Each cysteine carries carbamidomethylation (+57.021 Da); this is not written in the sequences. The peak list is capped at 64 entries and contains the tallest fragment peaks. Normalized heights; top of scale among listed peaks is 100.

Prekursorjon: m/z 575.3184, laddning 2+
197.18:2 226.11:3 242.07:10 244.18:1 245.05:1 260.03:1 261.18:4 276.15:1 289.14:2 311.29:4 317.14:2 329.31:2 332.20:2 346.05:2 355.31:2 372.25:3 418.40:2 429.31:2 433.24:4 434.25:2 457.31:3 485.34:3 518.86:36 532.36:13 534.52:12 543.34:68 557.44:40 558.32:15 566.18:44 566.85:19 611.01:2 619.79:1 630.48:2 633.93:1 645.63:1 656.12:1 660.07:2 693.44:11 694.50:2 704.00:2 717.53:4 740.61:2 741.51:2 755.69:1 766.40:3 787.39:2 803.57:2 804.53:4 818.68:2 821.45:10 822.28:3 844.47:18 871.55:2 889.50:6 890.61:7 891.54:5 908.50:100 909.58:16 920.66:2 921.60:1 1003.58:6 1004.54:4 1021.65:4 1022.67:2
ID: IKSQLM(+15.99)TANK [99%]
Modifications: oxidation on M6
Calculated mass: 1148.6223 Da
Precursor mass error: -0.1 ppm
Intensity explained: 52%
Bond coverage: 7 of 9
Source protein: Small ribosomal subunit protein bS20 (rpsT, A6QHC8)
Taxon: Staphylococcus aureus
Measured neutral mass: 1148.622 Da
Residues whose order the peaks leave open: L5-M6, T7-A8
Identified fragments:
197.18:2 [unknown] 226.11:3 [unknown] 242.07:10 [b2] 244.18:1 [unknown] 245.05:1 [unknown] 260.03:1 [unknown] 261.18:4 [y2] 276.15:1 [unknown] 289.14:2 [unknown] 311.29:4 [b3-H2O] 317.14:2 [unknown] 329.31:2 [unknown] 332.20:2 [unknown] 346.05:2 [unknown] 355.31:2 [unknown] 372.25:3 [unknown] 418.40:2 [unknown] 429.31:2 [unknown] 433.24:4 [y4] 434.25:2 [unknown] 457.31:3 [b4] 485.34:3 [unknown] 518.86:36 [y9^2] 532.36:13 [unknown] 534.52:12 [unknown] 543.34:68 [unknown] 557.44:40 [unknown] 558.32:15 [unknown] 566.18:44 [p-H2O^2] 566.85:19 [unknown] 611.01:2 [unknown] 619.79:1 [unknown] 630.48:2 [unknown] 633.93:1 [unknown] 645.63:1 [unknown] 656.12:1 [unknown] 660.07:2 [unknown] 693.44:11 [y6] 694.50:2 [y6 M+1] 704.00:2 [unknown] 717.53:4 [b6] 740.61:2 [unknown] 741.51:2 [unknown] 755.69:1 [unknown] 766.40:3 [unknown] 787.39:2 [unknown] 803.57:2 [y7-H2O] 804.53:4 [y7-NH3] 818.68:2 [unknown] 821.45:10 [y7] 822.28:3 [y7 M+1] 844.47:18 [unknown] 871.55:2 [unknown] 889.50:6 [b8] 890.61:7 [y8-H2O] 891.54:5 [unknown] 908.50:100 [y8] 909.58:16 [y8 M+1] 920.66:2 [unknown] 921.60:1 [unknown] 1003.58:6 [b9] 1004.54:4 [b9 M+1] 1021.65:4 [unknown] 1022.67:2 [unknown]

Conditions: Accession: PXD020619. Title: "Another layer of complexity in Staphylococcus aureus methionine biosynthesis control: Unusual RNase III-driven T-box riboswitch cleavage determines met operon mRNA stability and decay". In terms of species, the sample is from Staphylococcus aureus subsp. aureus str. Newman. Sample conditions: strain: Newman; material: cells; medium: chemically defined medium without methionine; treatment: methionine addition after methionine deprivation; dose: 10 mM methionine. Peptides were generated by digestion with trypsin. Fragment m/z values are accurate only to about 0.5.